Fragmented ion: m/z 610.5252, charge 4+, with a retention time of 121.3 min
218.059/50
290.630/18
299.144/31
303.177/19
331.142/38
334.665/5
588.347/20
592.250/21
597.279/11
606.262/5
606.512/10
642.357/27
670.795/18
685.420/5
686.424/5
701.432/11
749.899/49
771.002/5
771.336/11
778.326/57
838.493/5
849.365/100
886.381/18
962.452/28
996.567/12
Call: KAMEHAAEEEVDHLAWC[Carbamidomethyl]EQR, strong
Modified residues: carbamidomethylation on C17
Cleavages seen: 9 of 19
Source protein: 3-demethoxyubiquinol 3-hydroxylase (coq7, Q88QR1)
Residues: 85-104
Organism: Pseudomonas putida
Neutral mass: 2438.072 Da
Peak identities:
303.177: y2
592.250: y4
778.326: y5
849.365: y6
962.452: y7
886.381: y14++
771.002: y19+++
597.279: b5
299.144: b5++
334.665: b6++
670.795: b12++
290.630: b5-NH3++
606.262: precursor-NH3++++
606.512: precursor-NH3++++ isotope
771.336: y19+++ isotope

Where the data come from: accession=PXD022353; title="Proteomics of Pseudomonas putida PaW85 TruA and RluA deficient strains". The sample analysed here came from Pseudomonas putida KT2440. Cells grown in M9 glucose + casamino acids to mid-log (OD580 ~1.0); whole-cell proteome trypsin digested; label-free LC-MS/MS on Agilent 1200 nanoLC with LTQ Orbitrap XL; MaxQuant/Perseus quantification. Recorded for this sample: strain: PaW85 (KT2440 isogenic); material: whole cells; genotype: wild type; medium: M9 glucose + casamino acids; time: mid-log phase. The sample was digested using trypsin. Measured on LTQ Orbitrap XL.